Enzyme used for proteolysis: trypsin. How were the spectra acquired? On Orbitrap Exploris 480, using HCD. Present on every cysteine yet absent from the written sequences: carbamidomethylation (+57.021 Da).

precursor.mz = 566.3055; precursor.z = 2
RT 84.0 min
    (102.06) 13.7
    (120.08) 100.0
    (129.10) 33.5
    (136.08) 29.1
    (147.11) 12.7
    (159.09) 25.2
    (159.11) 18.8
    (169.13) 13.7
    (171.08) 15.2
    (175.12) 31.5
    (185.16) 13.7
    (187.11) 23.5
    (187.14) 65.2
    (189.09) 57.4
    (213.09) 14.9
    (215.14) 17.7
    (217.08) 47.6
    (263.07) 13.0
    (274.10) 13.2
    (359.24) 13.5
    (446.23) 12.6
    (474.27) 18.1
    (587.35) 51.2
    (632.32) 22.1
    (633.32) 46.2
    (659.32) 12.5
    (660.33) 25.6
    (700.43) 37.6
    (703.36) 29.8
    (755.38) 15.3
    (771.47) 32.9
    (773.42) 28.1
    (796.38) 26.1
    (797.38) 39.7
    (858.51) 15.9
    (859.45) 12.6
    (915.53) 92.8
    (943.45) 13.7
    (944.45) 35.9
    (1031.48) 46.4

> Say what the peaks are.
y1 +R 175.12
y3 +AI 359.24
y4 +D 474.27
y5 +L 587.35
y6 +I 700.43
y7 +A 771.47
y8 +S 858.51
y9 +G 915.53
b2 +SE 217.08
b3 +G 274.10
a2 189.09
imm. E 102.06

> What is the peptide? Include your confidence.
1. SEGSAILDAIR [0.99]